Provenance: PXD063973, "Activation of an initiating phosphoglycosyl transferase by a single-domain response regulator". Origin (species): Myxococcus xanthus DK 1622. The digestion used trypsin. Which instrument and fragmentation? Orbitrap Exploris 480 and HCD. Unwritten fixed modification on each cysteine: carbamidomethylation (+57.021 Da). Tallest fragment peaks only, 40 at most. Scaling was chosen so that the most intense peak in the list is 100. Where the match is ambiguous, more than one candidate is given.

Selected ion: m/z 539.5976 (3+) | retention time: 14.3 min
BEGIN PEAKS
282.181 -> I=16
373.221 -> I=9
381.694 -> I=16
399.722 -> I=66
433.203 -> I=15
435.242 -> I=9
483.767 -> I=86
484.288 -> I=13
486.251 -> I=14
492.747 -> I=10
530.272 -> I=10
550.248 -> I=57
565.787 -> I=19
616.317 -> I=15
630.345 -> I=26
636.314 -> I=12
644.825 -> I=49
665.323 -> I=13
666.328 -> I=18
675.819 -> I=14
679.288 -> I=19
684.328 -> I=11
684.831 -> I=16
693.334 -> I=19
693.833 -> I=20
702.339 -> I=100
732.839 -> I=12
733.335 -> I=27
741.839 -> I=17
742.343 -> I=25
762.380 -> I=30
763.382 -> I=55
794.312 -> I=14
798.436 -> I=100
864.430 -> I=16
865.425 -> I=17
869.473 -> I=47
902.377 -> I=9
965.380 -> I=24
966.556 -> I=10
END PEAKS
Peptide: GGVDGTAGRDVCVPTR (confidence 90%)
Modified residues: only the fixed ones
Theoretical neutral mass: 1615.7737 Da
Mass error: -1.7 ppm
Matched intensity: 23%
Backbone bonds with an ion: 6 of 15
From protein: Lipoprotein (MXAN_1063, Q1DDE9)
Location: 109-124
Neutral mass: 1615.771 Da
Order taken from the database: G1-V3, G8-V13, P14-R16
Peak identities: 373.221 y3+ | 530.272 y9++ | 565.787 y10++ | 616.317 y11++ | 636.314 y12-NH3++ | 644.825 y12++ | 693.334 y13-H2O++ | 693.833 y13-NH3++ | 702.339 y13++
Likely interfering peptide: LGNDEPM[Oxidation]MR, 2+, precursor 539.74. Ions: 550.248 y4+ | 679.288 y5+ | 794.312 y6+ | 965.380 y8+